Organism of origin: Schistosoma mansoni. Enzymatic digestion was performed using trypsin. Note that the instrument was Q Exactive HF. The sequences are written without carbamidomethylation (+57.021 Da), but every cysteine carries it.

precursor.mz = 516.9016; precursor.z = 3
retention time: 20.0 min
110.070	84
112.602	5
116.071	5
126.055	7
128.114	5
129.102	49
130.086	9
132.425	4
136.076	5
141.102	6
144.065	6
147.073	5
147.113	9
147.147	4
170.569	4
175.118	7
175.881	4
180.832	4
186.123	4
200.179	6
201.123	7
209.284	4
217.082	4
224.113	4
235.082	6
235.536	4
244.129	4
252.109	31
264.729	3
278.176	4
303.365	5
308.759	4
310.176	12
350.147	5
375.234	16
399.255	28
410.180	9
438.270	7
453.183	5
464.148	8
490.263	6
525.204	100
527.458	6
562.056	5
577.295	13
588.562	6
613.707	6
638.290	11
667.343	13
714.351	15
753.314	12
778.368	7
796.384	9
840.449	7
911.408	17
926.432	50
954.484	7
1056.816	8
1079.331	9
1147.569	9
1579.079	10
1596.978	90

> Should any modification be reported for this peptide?
No, none to report.

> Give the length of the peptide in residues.
Peptide length = 13 residues.

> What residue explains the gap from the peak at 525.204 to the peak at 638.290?
With a residue mass of 113.084, leucine or isoleucine (L/I) matches the gap of 113.086.

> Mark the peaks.
  147.113 y1 +K
  310.176 y2 +Y
  438.270 y3 +K
  667.343 y5 +ND
  796.384 y6 +E
  911.408 y7 +D
  252.109 b2 +HN
  410.180 b4 +SA
  525.204 b5 +D
  638.290 b6 +L
  753.314 b7 +D
  129.102 y1-H2O
  130.086 y1-NH3
  778.368 y6-H2O
  235.082 b2-NH3
  224.113 a2
  244.129 DK internal
  110.070 immonium H
  136.076 immonium Y

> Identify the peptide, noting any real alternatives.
{"HNSADLDENDKYK": 0.99}

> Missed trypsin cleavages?
The count is 1, after K11.

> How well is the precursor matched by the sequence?
From the calculated m/z, 516.9023, an error of -1.4 ppm follows.